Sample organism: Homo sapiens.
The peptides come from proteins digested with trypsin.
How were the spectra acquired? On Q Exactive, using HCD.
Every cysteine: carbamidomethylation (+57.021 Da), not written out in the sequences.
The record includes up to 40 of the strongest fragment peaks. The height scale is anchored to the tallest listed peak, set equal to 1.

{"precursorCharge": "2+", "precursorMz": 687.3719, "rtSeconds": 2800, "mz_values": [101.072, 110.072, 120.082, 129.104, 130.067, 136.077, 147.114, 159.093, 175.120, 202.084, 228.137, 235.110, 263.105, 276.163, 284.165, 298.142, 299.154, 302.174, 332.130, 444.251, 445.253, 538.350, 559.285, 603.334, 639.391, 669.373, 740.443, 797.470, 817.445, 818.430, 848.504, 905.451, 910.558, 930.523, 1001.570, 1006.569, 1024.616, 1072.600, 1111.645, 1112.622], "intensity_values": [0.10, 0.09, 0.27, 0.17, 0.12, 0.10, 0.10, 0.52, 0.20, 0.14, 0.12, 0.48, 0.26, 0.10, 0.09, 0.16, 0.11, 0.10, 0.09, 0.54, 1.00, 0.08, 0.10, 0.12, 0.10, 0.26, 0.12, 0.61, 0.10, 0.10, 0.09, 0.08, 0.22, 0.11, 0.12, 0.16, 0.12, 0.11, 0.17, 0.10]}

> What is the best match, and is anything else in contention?
- DFSNLGTTHLLR: secure, 99%

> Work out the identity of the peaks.
y7	797.47
a2	235.11
imm F	120.08
b2	263.11
y8	910.56
y1	175.12
y6	740.44
b3-H2O	332.13
imm H	110.07
y4	538.35

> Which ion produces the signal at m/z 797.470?
m/z 797.470 is identified as y7, representing the last 7 residues (GTTHLLR), charge 1+.

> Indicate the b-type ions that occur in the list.
b2.